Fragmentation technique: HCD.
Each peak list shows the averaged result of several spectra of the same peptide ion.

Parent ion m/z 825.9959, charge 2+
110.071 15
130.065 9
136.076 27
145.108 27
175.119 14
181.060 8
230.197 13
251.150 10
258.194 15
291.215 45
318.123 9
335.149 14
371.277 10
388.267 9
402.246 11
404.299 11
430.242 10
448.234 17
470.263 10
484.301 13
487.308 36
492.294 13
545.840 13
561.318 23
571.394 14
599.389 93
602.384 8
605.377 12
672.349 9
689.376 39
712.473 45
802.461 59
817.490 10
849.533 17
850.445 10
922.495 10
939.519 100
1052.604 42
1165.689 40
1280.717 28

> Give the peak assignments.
{"110.071": "Imm-H", "145.108": "cleaved tag", "175.119": "y1", "230.197": "a1", "251.150": "internal-LH", "258.194": "b1", "318.123": "y2-NH3", "335.149": "y2", "371.277": "b2", "448.234": "y3", "470.263": "y7(2+)", "492.294": "internal-LHLQ", "545.840": "b8(2+)", "561.318": "y4", "571.394": "a4", "599.389": "b4", "602.384": "b9(2+)", "672.349": "y5-NH3", "689.376": "y5", "712.473": "b5", "802.461": "y6", "817.490": "precursor-NH3(2+)", "849.533": "b6", "922.495": "y7-NH3", "939.519": "y7", "1052.604": "y8", "1165.689": "y9", "1280.717": "y10"}

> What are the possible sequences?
{"(+144.10)-LLDLLHLQLIC(+57.02)R": "secure"}